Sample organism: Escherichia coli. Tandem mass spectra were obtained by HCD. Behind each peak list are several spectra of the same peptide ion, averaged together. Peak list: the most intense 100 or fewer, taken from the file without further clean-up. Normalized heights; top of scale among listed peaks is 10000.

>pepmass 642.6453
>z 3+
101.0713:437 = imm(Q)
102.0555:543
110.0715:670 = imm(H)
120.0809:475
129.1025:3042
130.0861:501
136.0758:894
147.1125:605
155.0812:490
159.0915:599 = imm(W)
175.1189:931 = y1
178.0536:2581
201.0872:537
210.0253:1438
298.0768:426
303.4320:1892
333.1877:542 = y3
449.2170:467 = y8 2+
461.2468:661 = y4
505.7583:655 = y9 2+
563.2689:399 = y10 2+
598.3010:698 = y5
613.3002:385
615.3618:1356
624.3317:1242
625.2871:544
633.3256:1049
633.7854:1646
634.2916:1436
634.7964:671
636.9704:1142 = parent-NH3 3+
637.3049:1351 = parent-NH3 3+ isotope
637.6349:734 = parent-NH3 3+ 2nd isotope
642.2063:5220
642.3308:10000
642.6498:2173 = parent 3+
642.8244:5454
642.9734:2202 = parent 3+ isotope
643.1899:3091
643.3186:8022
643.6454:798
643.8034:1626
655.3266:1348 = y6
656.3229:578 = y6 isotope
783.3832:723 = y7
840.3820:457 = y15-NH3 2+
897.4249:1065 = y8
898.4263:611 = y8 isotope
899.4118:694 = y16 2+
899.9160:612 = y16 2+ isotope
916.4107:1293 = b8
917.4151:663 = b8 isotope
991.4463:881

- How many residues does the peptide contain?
  Residues: 17.

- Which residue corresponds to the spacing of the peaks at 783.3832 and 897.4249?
  The distance between the peaks is 114.0417, which fits the residue mass of asparagine (N), 114.0429.

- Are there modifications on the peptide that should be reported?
  None to report.

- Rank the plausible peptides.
  KTQADAWDINQGHQSAR
Assignment confidence: secure, 99%

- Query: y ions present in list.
  y1, y3, y4, y5, y6, y7, y8, y9, y10 and y16.

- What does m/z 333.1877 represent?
  The peak at m/z 333.1877 is y3: the last 3 residues (SAR), charge 1+.

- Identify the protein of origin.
  Ferrienterobactin receptor (fepA, P05825), residues 219 to 235.

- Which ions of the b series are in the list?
  b8.